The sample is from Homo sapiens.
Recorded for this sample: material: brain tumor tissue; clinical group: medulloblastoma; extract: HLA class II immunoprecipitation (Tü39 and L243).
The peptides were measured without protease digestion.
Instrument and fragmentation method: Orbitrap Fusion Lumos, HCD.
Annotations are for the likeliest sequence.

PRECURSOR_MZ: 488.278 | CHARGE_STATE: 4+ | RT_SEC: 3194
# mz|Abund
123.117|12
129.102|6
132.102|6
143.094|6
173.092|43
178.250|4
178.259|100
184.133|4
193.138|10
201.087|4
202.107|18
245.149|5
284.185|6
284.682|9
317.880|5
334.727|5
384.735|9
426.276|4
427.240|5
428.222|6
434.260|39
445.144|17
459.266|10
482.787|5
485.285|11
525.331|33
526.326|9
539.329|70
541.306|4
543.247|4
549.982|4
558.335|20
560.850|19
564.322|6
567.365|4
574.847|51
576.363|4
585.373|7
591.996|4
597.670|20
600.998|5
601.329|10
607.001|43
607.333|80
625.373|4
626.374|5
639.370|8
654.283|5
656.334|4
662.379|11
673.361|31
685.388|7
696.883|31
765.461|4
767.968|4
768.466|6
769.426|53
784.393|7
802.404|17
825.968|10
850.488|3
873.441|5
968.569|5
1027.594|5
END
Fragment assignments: 132.102: y1 | 459.266: y4 | 558.335: y5 | 673.361: y6 | 802.404: y7 | 873.441: y8 | 434.260: b7^2 | 482.787: b8^2 | 539.329: b9^2 | 574.847: b10^2 | 639.370: b11^2 | 696.883: b12^2 | 549.982: b14^3 | 607.001: b16^3 | 541.306: y5-NH3 | 656.334: y6-NH3 | 784.393: y7-H2O | 428.222: y8-H2O^2 | 850.488: b7-NH3 | 427.240: internal VRGN | 607.333: b16^3 iso1
First choice: ELRQRLAPLAEDVRGNL
Reliability: firm
Mods: none
Theoretical neutral mass: 1949.0807 Da
Intensity explained: 46%
Cleavages seen: 9 of 16
Taxon: Homo sapiens
Order not shown by the fragments: E1-A7, G15-N16